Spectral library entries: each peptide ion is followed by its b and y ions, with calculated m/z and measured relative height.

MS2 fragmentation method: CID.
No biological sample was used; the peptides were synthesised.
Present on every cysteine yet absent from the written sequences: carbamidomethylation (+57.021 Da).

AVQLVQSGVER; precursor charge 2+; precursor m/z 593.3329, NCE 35
1) 171.113 <1> b2
2) 175.119 <2> y1
3) 299.171 <25> b3
4) 304.162 <14> y2
5) 338.175 <1> y6^2
6) 403.230 <11> y3
7) 412.255 <34> b4
8) 460.251 <41> y4
9) 508.280 <66> y9^2
10) 511.324 <64> b5
11) 547.283 <52> y5
12) 557.814 <2> y10^2
13) 639.382 <20> b6
14) 675.342 <100> y6
15) 726.414 <29> b7
16) 774.410 <55> y7
17) 783.436 <7> b8
18) 882.504 <13> b9
19) 887.495 <38> y8
20) 1011.547 <7> b10
21) 1015.553 <7> y9

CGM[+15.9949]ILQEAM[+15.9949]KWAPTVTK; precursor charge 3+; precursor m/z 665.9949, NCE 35
1) 218.059 <6> b2
2) 248.160 <6> y2
3) 273.168 <4> y5^2
4) 347.229 <6> y3
5) 365.095 <20> b3
6) 401.727 <4> y7^2
7) 448.277 <6> y4
8) 465.774 <10> y8^2
9) 478.179 <16> b4
10) 539.292 <6> y9^2
11) 545.329 <39> y5
12) 574.810 <24> y10^2
13) 591.263 <22> b5
14) 597.769 <6> b10^2
15) 616.366 <35> y6
16) 639.332 <100> y11^2
17) 690.809 <8> b11^2
18) 703.361 <31> y12^2
19) 719.321 <10> b6
20) 726.328 <20> b12^2
21) 759.903 <92> y13^2
22) 774.854 <4> b13^2
23) 802.446 <24> y7
24) 816.445 <67> y14^2
25) 825.378 <4> b14^2
26) 848.364 <8> b7
27) 874.912 <10> b15^2
28) 889.963 <47> y15^2
29) 919.401 <18> b8
30) 925.436 <8> b16^2
31) 930.541 <12> y8
32) 1066.437 <6> b9
33) 1194.532 <4> b10

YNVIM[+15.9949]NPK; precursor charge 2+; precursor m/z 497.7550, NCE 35
1) 244.166 <4> y2
2) 278.114 <73> b2
3) 358.208 <8> y3
4) 359.202 <4> y6^2
5) 377.182 <38> b3
6) 416.223 <3> y7^2
7) 490.266 <6> b4
8) 505.244 <35> y4
9) 618.328 <97> y5
10) 637.301 <4> b5
11) 717.396 <100> y6
12) 751.344 <2> b6
13) 831.439 <8> y7

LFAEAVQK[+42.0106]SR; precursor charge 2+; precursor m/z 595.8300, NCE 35
1) 175.119 <4> y1
2) 261.160 <31> b2
3) 262.151 <33> y2
4) 332.197 <17> b3
5) 430.235 <2> y7^2
6) 432.257 <45> y3
7) 461.239 <22> b4
8) 465.754 <32> y8^2
9) 532.277 <29> b5
10) 539.288 <7> y9^2
11) 560.315 <100> y4
12) 631.345 <51> b6
13) 659.383 <69> y5
14) 730.421 <57> y6
15) 759.404 <23> b7
16) 859.463 <38> y7
17) 929.509 <34> b8
18) 930.500 <94> y8
19) 1016.541 <18> b9
20) 1077.569 <2> y9

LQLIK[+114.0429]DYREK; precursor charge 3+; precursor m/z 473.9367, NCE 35
1) 242.150 <9> b2
2) 298.164 <7> y4^2
3) 355.234 <2> b3
4) 533.288 <14> y7^2
5) 589.830 <100> y8^2
6) 595.320 <1> y4
7) 653.859 <15> y9^2
8) 825.483 <1> b6

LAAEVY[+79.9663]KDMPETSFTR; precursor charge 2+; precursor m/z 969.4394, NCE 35
1) 385.208 <2> b4
2) 423.235 <2> y3
3) 484.277 <2> b5
4) 484.729 <1> y8^2
5) 510.267 <6> y4
6) 611.315 <11> y5
7) 727.306 <12> b6
8) 727.805 <3> y11^2
9) 740.357 <3> y6
10) 758.326 <1> b13^2
11) 777.339 <10> y12^2
12) 831.860 <100> b14^2
13) 837.410 <65> y7
14) 841.860 <3> y13^2
15) 855.401 <4> b7
16) 877.379 <18> y14^2
17) 882.384 <2> b15^2
18) 912.897 <7> y15^2
19) 1083.478 <27> y9
20) 1101.469 <29> b9
21) 1198.521 <2> b10
22) 1211.573 <15> y10
23) 1327.564 <5> b11
24) 1428.612 <1> b12
25) 1454.602 <17> y11
26) 1515.644 <2> b13
27) 1553.671 <3> y12
28) 1662.712 <1> b14
29) 1763.760 <2> b15

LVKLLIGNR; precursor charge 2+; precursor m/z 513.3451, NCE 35
1) 175.119 <2> y1
2) 213.160 <4> b2
3) 227.673 <2> b4^2
4) 289.162 <2> y2
5) 341.255 <7> b3
6) 346.183 <25> y3
7) 369.268 <3> b7^2
8) 407.269 <100> y7^2
9) 426.289 <1> b8^2
10) 454.339 <25> b4
11) 456.803 <14> y8^2
12) 459.267 <27> y4
13) 567.423 <18> b5
14) 572.352 <48> y5
15) 680.507 <15> b6
16) 685.436 <52> y6
17) 737.528 <2> b7
18) 813.531 <22> y7
19) 851.571 <2> b8

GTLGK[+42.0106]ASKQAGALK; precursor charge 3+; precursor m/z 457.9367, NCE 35
1) 159.076 <5> b2
2) 285.666 <2> b6^2
3) 358.227 <2> y7^2
4) 388.255 <8> y4
5) 393.229 <14> b8^2
6) 401.743 <5> y8^2
7) 437.261 <15> y9^2
8) 492.777 <9> b10^2
9) 499.287 <5> b5
10) 522.314 <3> y10^2
11) 550.825 <66> y11^2
12) 570.325 <3> b6
13) 587.351 <19> y6
14) 607.367 <100> y12^2
15) 613.349 <2> b13^2
16) 657.357 <3> b7
17) 785.452 <1> b8

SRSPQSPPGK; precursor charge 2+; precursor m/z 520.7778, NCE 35
1) 204.134 <2> y2
2) 244.140 <9> b2
3) 301.187 <22> y3
4) 307.169 <2> y6^2
5) 322.162 <1> b6^2
6) 331.172 <6> b3
7) 355.695 <1> y7^2
8) 370.688 <7> b7^2
9) 398.240 <90> y4
10) 399.211 <15> y8^2
11) 419.214 <8> b8^2
12) 428.225 <6> b4
13) 447.725 <7> b9^2
14) 477.262 <3> y9^2
15) 485.272 <24> y5
16) 556.284 <29> b5
17) 613.330 <7> y6
18) 643.316 <100> b6
19) 710.383 <17> y7
20) 740.369 <6> b7
21) 797.415 <17> y8
22) 837.421 <1> b8
23) 894.443 <17> b9